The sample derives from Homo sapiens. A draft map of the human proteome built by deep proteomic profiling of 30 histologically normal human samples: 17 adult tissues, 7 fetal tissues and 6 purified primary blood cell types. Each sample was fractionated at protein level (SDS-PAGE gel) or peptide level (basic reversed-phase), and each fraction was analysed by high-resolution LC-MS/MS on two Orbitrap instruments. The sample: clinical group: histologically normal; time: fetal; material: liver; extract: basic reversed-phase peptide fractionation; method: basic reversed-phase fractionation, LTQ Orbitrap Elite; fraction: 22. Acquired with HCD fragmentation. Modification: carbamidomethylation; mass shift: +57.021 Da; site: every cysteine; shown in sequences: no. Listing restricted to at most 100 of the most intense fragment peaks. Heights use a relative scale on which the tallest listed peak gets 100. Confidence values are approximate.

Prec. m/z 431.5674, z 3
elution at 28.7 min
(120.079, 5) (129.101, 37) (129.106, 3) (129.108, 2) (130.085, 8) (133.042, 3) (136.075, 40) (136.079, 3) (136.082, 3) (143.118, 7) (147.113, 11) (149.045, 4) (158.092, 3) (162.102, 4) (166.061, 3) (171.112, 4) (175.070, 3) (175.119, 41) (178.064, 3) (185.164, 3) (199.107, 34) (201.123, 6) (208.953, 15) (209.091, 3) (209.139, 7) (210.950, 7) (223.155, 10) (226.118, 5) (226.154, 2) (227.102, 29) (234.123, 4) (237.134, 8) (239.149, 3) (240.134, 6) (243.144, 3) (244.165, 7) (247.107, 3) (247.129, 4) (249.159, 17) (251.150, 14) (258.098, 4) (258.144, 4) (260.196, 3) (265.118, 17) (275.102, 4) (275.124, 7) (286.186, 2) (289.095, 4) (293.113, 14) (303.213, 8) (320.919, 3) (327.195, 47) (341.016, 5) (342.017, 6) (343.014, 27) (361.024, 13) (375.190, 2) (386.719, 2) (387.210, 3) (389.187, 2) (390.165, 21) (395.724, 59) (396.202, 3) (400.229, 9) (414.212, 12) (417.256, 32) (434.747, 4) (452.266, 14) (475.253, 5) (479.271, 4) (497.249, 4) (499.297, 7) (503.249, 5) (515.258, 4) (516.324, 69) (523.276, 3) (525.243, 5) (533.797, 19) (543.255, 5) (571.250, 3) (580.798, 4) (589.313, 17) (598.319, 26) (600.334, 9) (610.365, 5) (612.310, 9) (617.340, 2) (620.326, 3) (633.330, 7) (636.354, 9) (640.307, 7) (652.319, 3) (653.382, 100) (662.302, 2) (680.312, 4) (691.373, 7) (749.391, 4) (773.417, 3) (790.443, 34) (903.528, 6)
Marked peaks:
175.119 → y1+ +R
303.213 → y2+ +K
417.256 → y3+ +N
516.324 → y4+ +V
653.382 → y5+ +H
327.195 → y5++
790.443 → y6+ +H
395.724 → y6++
903.528 → y7+ +L
452.266 → y7++
533.797 → y8++ +Y
598.319 → y9++ +E
227.102 → b2+ +PE
390.165 → b3+ +Y
503.249 → b4+ +L
640.307 → b5+ +H
389.187 → b6++ +H
158.092 → y1-NH3+
286.186 → y2-NH3+
400.229 → y3-NH3+
499.297 → y4-NH3+
636.354 → y5-NH3+
773.417 → y6-NH3+
387.210 → y6-NH3++
589.313 → y9-H2O++
209.091 → b2-H2O+
199.107 → a2+
475.253 → a4+
612.310 → a5+
209.139 → int HV-CO
223.155 → int LH-CO
237.134 → int HV
243.144 → int NK
247.129 → int HH-CO
251.150 → int LH
265.118 → int EY-CO
275.102 → int EY-H2O
275.124 → int HH
293.113 → int EY
414.212 → int YLH
479.271 → int HVNK
543.255 → int EYLH
136.075 → immonium Y
Possible peptides:
1) PEYLHHVNKR (confident)
Formula: C58H89N19O15
Precursor mass error: +1.4 ppm
Intensity explained: 70%
Protein: Cullin-4B (CUL4B, Q13620)
Location: 411-420
Protein's organism: Homo sapiens